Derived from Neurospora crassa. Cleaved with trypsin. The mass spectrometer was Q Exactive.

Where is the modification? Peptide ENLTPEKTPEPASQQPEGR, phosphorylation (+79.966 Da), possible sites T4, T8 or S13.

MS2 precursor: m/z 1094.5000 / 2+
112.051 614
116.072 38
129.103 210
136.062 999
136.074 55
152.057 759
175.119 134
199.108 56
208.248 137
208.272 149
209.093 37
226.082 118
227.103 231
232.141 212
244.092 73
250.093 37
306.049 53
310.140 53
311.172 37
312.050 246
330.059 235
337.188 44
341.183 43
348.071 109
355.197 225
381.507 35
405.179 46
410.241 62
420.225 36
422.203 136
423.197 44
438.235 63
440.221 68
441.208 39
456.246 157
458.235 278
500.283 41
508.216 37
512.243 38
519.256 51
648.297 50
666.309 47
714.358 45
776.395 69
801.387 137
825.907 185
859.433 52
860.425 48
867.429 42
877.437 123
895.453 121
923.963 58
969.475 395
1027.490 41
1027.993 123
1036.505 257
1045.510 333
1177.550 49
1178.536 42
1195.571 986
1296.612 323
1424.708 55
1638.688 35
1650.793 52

Localization to T4 is in line with y15++ at 825.907, y12 at 1296.612 and y13 at 1424.708; localization to T8 is not. Ion(s) y9 at 969.475, y11 at 1195.571 and y12 at 1296.612: match for T4, no match for S13. ENLT(+79.97)PEKTPEPASQQPEGR, modified at T4.

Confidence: 99%
Ion assignments:
  175.119 y1
  226.082 b2-H2O
  232.141 y2
  244.092 b2
  337.188 int. PEK-H2O
  355.197 int. PEK
  440.221 b4-H3PO4
  441.208 y4-NH3
  456.246 int. PEKT
  458.235 y4
  512.243 int. PASQQ
  666.309 b6-H3PO4
  714.358 y6
  801.387 y7
  825.907 y15++
  867.429 y16-H3PO4++
  895.453 b8-H3PO4
  923.963 y17-H3PO4++
  969.475 y9
  1045.510 prec-H3PO4++
  1177.550 y11-H2O
  1178.536 y11-NH3
  1195.571 y11
  1296.612 y12
  1424.708 y13
  1650.793 y15